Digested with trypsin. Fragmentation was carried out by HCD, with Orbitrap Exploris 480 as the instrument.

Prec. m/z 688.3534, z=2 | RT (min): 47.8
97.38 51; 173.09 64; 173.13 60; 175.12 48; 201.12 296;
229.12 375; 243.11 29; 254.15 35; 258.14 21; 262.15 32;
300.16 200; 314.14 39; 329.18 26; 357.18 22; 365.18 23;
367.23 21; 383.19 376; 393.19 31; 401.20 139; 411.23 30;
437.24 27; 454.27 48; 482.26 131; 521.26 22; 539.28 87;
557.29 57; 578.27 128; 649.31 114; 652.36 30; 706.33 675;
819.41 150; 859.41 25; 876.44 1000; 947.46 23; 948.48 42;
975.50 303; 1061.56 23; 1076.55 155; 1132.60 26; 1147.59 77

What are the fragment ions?
y1+ = 175.12, y2+ = 262.15, y3+ = 393.19, y4+ = 521.26, y5+ = 578.27, y6+ = 649.31, y7+ = 706.33, y8+ = 819.41, y9+ = 876.44, y10+ = 975.50, y11+ = 1076.55, y12+ = 1147.59, b2+ = 229.12, b3+ = 300.16, b4+ = 401.20, b6+ = 557.29, y9-NH3+ = 859.41, b4-H2O+ = 383.19, b5-H2O+ = 482.26, b6-H2O+ = 539.28, b7-H2O+ = 652.36, a2+ = 201.12, int AT = 173.09, int TVG = 258.14, int ATVG = 329.18

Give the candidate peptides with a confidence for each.
DLATVGIGAGQMSR [99%]

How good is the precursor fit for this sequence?
theoretical_mz=688.3536; error=-0.2 ppm.

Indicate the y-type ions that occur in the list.
y1, y2, y3, y4, y5, y6, y7, y8, y9, y10, y11 and y12.

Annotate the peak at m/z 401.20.
The identity of the m/z 401.20 peak is b4+: the first 4 residues (DLAT), charge 1+.

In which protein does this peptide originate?
Bifunctional purine biosynthesis protein PurH (purH, A1B5K8), residues 430 to 443.